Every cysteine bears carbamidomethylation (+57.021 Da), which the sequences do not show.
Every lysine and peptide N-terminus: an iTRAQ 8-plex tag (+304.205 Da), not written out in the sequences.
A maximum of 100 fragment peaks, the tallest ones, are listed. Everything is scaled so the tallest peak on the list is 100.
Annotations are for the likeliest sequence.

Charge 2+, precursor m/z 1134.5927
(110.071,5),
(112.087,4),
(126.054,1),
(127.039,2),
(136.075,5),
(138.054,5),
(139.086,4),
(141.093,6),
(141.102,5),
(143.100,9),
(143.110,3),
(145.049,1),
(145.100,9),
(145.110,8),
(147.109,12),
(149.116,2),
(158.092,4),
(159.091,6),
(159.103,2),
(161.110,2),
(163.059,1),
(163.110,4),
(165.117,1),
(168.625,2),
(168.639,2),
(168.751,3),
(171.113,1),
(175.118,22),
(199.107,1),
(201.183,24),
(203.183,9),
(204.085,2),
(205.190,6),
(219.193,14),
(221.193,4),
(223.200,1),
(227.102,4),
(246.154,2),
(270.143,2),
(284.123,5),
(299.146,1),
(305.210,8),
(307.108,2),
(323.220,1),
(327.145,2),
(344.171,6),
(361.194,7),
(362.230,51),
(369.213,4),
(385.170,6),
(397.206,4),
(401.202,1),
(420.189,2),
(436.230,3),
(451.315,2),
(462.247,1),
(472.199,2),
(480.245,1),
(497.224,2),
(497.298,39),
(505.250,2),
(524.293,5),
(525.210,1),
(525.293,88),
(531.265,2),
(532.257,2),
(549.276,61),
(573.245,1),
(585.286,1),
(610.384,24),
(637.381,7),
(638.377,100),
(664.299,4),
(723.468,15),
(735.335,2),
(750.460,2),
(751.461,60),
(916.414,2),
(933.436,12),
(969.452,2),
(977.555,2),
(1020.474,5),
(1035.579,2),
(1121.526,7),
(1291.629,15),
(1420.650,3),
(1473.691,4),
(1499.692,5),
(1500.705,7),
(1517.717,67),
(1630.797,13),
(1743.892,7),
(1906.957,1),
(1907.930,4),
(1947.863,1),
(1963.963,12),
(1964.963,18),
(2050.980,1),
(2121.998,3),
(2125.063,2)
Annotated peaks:
175.118  y1 +R
361.194  y2 +W
462.247  y3 +T
549.276  y4 +S
664.299  y5 +D
735.335  y6 +A
933.436  y8 +PT
1020.474  y9 +S
1121.526  y10 +T
1291.629  y12 +GL
1420.650  y13 +E
1517.717  y14 +P
1630.797  y15 +L
1743.892  y16 +L
1906.957  y17 +Y
362.230  b1 +G
525.293  b2 +Y
638.377  b3 +L
751.461  b4 +L
977.555  b6 +PE
158.092  y1-NH3
344.171  y2-NH3
531.265  y4-H2O
532.257  y4-NH3
916.414  y8-NH3
1499.692  y14-H2O
1500.705  y14-NH3
497.298  a2
610.384  a3
723.468  a4
171.113  GL internal
199.107  PT internal
227.102  PE internal
270.143  PTA internal
284.123  PEG internal
385.170  PTAD internal
397.206  LPEG internal
401.202  EGLT internal
472.199  PTADS internal
573.245  PTADST internal
585.286  PEGLTS internal
112.087  Imm-R-NH3
136.075  Imm-Y
159.091  Imm-W
305.210  cleaved tag
Proposed sequence: GYLLPEGLTSPTADSTWR (confidence 99%)
Formula: C95[13C]7H158N25[15N]O32 | Theoretical neutral mass: 2267.1741 Da | Intensity explained: 75% | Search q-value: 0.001 | Measured neutral mass: 2267.171 Da | Order taken from the database: G7-L8, P11-T12

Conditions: The sample was prepared from Prorocentrum donghaiense. Experimental condition: material: cells; medium: K medium in filtered seawater (30 psu); itraq mix: 19, 22, 25 and 28 °C, two biological replicates each. Enzymatic digestion was performed using trypsin. Data were collected with HCD fragmentation on Q Exactive.